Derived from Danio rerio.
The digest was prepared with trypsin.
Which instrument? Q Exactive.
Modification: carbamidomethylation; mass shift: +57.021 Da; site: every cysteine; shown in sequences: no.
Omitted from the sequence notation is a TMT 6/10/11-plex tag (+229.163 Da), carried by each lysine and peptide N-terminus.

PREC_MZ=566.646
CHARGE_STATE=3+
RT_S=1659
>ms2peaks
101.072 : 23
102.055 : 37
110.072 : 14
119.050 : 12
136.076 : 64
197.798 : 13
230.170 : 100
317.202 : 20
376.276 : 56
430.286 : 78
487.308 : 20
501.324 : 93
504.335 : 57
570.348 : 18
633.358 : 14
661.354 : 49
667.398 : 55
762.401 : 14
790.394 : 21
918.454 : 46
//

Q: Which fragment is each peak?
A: {"imm. Q": 101.072, "imm. E": 102.055, "imm. Y": 136.076, "tag ion": 230.170, "b(1)": 317.202, "y(1)": 376.276, "b(2)": 430.286, "y(2)-NH3": 487.308, "b(3)": 501.324, "y(2)": 504.335, "a(4)": 633.358, "b(4)": 661.354, "y(3)": 667.398, "a(5)": 762.401, "b(5)": 790.394, "b(6)": 918.454}

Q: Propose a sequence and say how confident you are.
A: SIACEQLYQK, near certain

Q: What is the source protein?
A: Protein S100 (s100a10b, Q7ZVA4), residues 83 to 92.

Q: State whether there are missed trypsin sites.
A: None.